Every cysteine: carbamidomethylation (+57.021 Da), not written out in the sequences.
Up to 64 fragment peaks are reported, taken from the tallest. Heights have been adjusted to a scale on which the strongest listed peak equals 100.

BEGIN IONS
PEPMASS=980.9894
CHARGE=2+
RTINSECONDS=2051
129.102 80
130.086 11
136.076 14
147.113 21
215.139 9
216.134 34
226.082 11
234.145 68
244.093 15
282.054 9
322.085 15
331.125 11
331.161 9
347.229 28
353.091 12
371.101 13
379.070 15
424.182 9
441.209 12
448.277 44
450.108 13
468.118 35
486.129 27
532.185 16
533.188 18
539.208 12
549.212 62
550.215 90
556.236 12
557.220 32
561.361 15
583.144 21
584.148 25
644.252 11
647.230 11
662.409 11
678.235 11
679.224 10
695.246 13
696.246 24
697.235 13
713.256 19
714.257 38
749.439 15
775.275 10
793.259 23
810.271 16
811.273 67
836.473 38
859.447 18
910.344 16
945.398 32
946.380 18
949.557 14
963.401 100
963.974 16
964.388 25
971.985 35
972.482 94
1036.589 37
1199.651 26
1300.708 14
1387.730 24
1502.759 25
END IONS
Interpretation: QDSKDSTYSLSSTLTLSK
Posterior probability: 0.99
Formula: C82H137N21O34 | Calculated monoisotopic mass: 1959.9637 Da | Share of listed intensity explained: 48% | Stretches of unproven order: Q1-D2
Marked peaks: 129.102 is y1-H2O | 130.086 is y1-NH3 | 136.076 is Y immonium | 147.113 is y1 | 215.139 is internal TL | 216.134 is y2-H2O | 226.082 is b2-H2O | 234.145 is y2 | 244.093 is b2 | 331.125 is b3 | 331.161 is internal DSK | 347.229 is y3 | 441.209 is b4-H2O | 448.277 is y4 | 556.236 is b5-H2O | 557.220 is b5-NH3 | 561.361 is y5 | 644.252 is b6-NH3 | 662.409 is y6 | 749.439 is y7 | 836.473 is y8 | 859.447 is y16 2+ | 949.557 is y9 | 971.985 is precursor-H2O 2+ | 972.482 is precursor-NH3 2+ | 1036.589 is y10 | 1199.651 is y11 | 1300.708 is y12 | 1387.730 is y13 | 1502.759 is y14

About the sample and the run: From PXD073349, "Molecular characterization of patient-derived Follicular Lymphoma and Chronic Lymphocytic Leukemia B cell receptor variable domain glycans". Source species: Homo sapiens. Recorded for this sample: material: B cell receptor immunoglobulin (gel band); isotype: IgM. For digestion, trypsin was used. The data come from Orbitrap Exploris 480.